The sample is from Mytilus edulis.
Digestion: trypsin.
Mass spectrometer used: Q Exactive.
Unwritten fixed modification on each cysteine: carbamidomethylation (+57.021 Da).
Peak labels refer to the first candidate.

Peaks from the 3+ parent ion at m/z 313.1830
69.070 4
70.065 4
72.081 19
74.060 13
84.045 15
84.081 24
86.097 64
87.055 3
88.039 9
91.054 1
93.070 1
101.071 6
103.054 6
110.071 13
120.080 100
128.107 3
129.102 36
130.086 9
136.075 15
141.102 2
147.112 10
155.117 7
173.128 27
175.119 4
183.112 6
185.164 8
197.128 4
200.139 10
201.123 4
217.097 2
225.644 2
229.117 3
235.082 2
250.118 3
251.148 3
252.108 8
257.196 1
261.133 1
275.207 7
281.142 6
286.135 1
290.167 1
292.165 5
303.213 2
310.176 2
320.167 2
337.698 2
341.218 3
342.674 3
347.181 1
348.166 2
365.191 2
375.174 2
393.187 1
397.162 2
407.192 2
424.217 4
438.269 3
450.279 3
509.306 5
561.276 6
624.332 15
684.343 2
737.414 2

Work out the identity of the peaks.
immonium L/I 86.097, y1-H2O 129.102, a2 173.128, immonium K-NH3 84.081, immonium V 72.081, immonium Y 136.075, y5 624.332, y1^2 74.060, y1 147.112, y1-NH3 130.086, immonium D 88.039, y2 275.207, b2-H2O 183.112, y4 509.306, b2 201.123, y3 438.269, y6 737.414, y2-H2O 257.196

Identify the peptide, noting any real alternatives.
TVIDAYKK
Estimated confidence: 99%